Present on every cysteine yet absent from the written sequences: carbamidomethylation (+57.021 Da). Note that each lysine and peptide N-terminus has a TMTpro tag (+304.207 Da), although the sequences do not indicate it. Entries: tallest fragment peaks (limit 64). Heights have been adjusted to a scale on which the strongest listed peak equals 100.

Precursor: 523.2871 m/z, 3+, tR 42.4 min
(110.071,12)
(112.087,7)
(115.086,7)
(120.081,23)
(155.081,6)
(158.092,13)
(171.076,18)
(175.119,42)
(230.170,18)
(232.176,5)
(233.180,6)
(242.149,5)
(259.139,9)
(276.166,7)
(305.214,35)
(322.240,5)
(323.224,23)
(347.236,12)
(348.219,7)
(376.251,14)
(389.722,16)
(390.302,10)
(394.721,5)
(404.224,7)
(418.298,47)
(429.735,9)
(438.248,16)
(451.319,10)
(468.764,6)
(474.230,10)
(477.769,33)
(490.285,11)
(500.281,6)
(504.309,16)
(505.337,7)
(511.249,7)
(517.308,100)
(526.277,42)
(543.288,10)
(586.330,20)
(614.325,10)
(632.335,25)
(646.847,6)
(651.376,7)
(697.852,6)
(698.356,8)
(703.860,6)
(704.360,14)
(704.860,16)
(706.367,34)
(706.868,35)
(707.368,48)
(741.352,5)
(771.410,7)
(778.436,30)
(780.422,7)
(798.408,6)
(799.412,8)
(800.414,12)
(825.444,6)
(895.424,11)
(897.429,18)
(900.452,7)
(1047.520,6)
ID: AQFERDLQTR
ID confidence: 0.99
Mods: only the fixed ones
Formula: C61[13C]7H111N19[15N]2O21
Calculated monoisotopic mass: 1566.8439 Da
Matched intensity: 41%
Backbone bonds with an ion: 9 of 9
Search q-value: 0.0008
Taxon: Homo sapiens
Measured neutral mass: 1566.839 Da
Order taken from the database: none
Identified fragments: Imm-R-NH3 = 112.087, Imm-F = 120.081, y1-NH3 = 158.092, y1 = 175.119, y2-NH3 = 259.139, y2 = 276.166, intact tag = 305.214, b1 = 376.251, y6^2+ = 394.721, y3 = 404.224, b5^2+ = 468.764, y4-NH3 = 500.281, b2 = 504.309, y4 = 517.308, b6^2+ = 526.277, y5-H2O = 614.325, y5 = 632.335, b8^2+ = 646.847, b3 = 651.376, y6-NH3 = 771.410, b4 = 780.422, y7-NH3 = 900.452, y8-NH3 = 1047.520

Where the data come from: Sampled organism(s): Homo sapiens. Digest: trypsin. Acquired on Orbitrap Exploris 480 with HCD.